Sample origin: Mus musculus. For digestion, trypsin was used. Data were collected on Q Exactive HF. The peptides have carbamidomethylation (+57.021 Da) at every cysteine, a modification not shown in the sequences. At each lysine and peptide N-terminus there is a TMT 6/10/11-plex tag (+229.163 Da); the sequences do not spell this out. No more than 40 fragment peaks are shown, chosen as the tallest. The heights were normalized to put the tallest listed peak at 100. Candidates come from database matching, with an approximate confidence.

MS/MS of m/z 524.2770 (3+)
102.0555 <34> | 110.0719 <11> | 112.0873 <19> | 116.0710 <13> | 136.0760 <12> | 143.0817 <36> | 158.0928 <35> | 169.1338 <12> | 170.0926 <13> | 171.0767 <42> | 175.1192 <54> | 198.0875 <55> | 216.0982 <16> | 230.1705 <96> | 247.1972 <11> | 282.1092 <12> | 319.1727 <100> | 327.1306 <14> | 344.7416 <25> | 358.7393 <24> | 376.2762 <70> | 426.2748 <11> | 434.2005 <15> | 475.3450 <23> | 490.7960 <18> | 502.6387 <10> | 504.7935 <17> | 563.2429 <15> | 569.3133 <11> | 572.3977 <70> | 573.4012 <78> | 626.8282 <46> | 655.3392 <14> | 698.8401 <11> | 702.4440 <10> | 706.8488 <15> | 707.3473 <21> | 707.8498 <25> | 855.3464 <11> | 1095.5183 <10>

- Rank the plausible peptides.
  KEYEEDGSR
Match confidence: 99%

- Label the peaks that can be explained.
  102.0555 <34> E immonium | 110.0719 <11> unknown | 112.0873 <19> R-NH3 immonium | 116.0710 <13> unknown | 136.0760 <12> Y immonium | 143.0817 <36> unknown | 158.0928 <35> y1-NH3 | 169.1338 <12> unknown | 170.0926 <13> unknown | 171.0767 <42> unknown | 175.1192 <54> y1 | 198.0875 <55> unknown | 216.0982 <16> unknown | 230.1705 <96> whole tag | 247.1972 <11> unknown | 282.1092 <12> unknown | 319.1727 <100> y3 | 327.1306 <14> unknown | 344.7416 <25> unknown | 358.7393 <24> b2++ | 376.2762 <70> unknown | 426.2748 <11> unknown | 434.2005 <15> y4 | 475.3450 <23> unknown | 490.7960 <18> unknown | 502.6387 <10> unknown | 504.7935 <17> b4++ | 563.2429 <15> y5 | 569.3133 <11> b5++ | 572.3977 <70> unknown | 573.4012 <78> unknown | 626.8282 <46> b6++ | 655.3392 <14> b7++ | 698.8401 <11> unknown | 702.4440 <10> unknown | 706.8488 <15> unknown | 707.3473 <21> unknown | 707.8498 <25> unknown | 855.3464 <11> y7 | 1095.5183 <10> unknown